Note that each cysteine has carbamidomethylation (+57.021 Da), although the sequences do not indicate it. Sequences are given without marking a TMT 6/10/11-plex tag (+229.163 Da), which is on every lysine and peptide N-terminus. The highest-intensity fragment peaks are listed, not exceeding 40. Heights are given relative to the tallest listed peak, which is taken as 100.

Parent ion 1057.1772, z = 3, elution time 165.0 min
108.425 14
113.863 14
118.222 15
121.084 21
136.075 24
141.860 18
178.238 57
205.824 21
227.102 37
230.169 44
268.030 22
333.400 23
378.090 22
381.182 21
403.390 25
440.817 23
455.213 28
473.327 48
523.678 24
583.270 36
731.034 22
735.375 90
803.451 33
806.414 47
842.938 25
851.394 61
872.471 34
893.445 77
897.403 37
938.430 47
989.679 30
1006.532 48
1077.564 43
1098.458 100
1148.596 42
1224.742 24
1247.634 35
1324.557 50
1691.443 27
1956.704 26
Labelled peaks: 735.375 y(7); 806.414 y(8); 893.445 y(9); 1006.532 y(10); 1077.564 y(11); 1148.596 y(12); 851.394 b(5); 938.430 b(6); 1098.458 b(7); 1324.557 b(9); 227.102 int(PE); 455.213 int(PELD); 583.270 int(PELDQ); 136.075 Imm-Y; 230.169 whole tag
Best match: DDYEVSCPELDQLVEAALSAPGVYGSR
Est. probability: 90%
Modifications: only the fixed ones | Formula: C134[13C]4H214N33[15N]O49S | Calculated mass: 3168.5124 Da | Precursor error: -0.8 ppm | From protein: Galactokinase 1 (GALK1, A0ABI8ADJ5) | Protein positions: 469-495 | Taxon: Felis catus

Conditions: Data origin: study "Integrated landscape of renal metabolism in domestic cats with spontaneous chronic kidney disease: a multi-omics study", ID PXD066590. This one is from Felis catus. Recorded for this sample: material: kidney cortex. The protease here was trypsin. The instrument used was Orbitrap Fusion Lumos.